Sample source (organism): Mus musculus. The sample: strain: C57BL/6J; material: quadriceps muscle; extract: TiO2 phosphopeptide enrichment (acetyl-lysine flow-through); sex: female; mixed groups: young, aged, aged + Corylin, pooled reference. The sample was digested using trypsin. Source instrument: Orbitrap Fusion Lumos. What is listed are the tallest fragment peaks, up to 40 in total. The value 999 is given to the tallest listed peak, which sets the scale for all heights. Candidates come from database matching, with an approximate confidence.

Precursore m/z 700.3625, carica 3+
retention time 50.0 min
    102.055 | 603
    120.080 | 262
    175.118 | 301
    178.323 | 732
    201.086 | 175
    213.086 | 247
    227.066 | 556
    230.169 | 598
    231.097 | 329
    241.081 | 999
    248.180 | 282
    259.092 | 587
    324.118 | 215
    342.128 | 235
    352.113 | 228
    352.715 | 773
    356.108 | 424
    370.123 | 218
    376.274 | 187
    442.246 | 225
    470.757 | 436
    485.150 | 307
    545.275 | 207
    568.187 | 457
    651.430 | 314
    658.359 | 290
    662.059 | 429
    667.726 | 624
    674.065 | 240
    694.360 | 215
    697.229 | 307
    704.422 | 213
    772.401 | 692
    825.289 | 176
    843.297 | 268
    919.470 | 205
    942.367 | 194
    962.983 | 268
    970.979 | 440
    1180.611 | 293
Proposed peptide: (tmt)-EEGLNFPTYDGK(tmt)DR, 80% or something unlisted, 20%
Observed mass: 2098.066 Da
Ion assignments:
    102.055 | 603 (E immonium)
    120.080 | 262 (F immonium)
    175.118 | 301 (y(1))
    178.323 | 732 (n/a)
    201.086 | 175 (n/a)
    213.086 | 247 (n/a)
    227.066 | 556 (n/a)
    230.169 | 598 (cleaved tag)
    231.097 | 329 (n/a)
    241.081 | 999 (n/a)
    248.180 | 282 (n/a)
    259.092 | 587 (n/a)
    324.118 | 215 (n/a)
    342.128 | 235 (n/a)
    352.113 | 228 (n/a)
    352.715 | 773 (y(4)^2)
    356.108 | 424 (n/a)
    370.123 | 218 (n/a)
    376.274 | 187 (n/a)
    442.246 | 225 (n/a)
    470.757 | 436 (n/a)
    485.150 | 307 (n/a)
    545.275 | 207 (b(3))
    568.187 | 457 (n/a)
    651.430 | 314 (n/a)
    658.359 | 290 (b(4))
    662.059 | 429 (n/a)
    667.726 | 624 (n/a)
    674.065 | 240 (n/a)
    694.360 | 215 (parent-18^3)
    697.229 | 307 (n/a)
    704.422 | 213 (y(4))
    772.401 | 692 (b(5))
    825.289 | 176 (n/a)
    843.297 | 268 (n/a)
    919.470 | 205 (b(6))
    942.367 | 194 (n/a)
    962.983 | 268 (b(13)^2)
    970.979 | 440 (n/a)
    1180.611 | 293 (y(8))